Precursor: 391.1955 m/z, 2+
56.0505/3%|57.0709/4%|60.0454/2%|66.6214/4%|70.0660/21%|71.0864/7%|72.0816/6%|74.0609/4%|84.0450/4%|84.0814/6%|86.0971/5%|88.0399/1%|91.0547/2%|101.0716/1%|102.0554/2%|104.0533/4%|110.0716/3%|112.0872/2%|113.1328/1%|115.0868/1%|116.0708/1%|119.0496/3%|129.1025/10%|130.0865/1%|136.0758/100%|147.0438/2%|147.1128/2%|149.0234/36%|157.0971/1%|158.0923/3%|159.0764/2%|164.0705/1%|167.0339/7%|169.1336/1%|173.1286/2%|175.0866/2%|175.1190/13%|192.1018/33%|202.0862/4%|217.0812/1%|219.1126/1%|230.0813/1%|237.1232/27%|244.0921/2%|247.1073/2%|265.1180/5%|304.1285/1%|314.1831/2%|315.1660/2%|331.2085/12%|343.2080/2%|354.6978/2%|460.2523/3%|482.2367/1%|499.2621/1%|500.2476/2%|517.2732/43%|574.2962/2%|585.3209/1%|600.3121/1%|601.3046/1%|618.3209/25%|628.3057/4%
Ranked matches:
- YTGEGVR (0.99)
Calculated monoisotopic mass: 780.3766 Da
Precursor mass error: -0.2 ppm
Backbone bonds with an ion: 5 of 6
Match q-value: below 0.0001
Source protein: Antibiotic biosynthesis protein (MXAN_3488, Q1D6P0)
Protein positions: 244-250
Taxon: Myxococcus xanthus
Observed mass: 780.376 Da
Fragment annotation:
72.0816	V immonium
74.0609	T immonium
84.0450	E-H2O immonium
102.0554	E immonium
112.0872	R-NH3 immonium
129.1025	internal GV-CO
136.0758	Y immonium
157.0971	internal GV
158.0923	y1-NH3
159.0764	internal TG
175.1190	y1
237.1232	a2
244.0921	internal GEG
247.1073	b2-H2O
265.1180	b2
304.1285	b3-H2O
314.1831	y3-NH3
331.2085	y3
460.2523	y4
499.2621	y5-H2O
500.2476	y5-NH3
517.2732	y5
600.3121	y6-H2O
618.3209	y6

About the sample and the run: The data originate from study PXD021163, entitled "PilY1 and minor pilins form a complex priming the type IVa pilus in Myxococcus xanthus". The material is from Myxococcus xanthus DK 1622. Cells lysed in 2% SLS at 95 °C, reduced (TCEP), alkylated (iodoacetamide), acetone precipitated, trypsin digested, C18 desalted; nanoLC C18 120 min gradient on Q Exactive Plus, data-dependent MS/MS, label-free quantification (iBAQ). The sample: strain: DK1622 derivative. Digested with trypsin.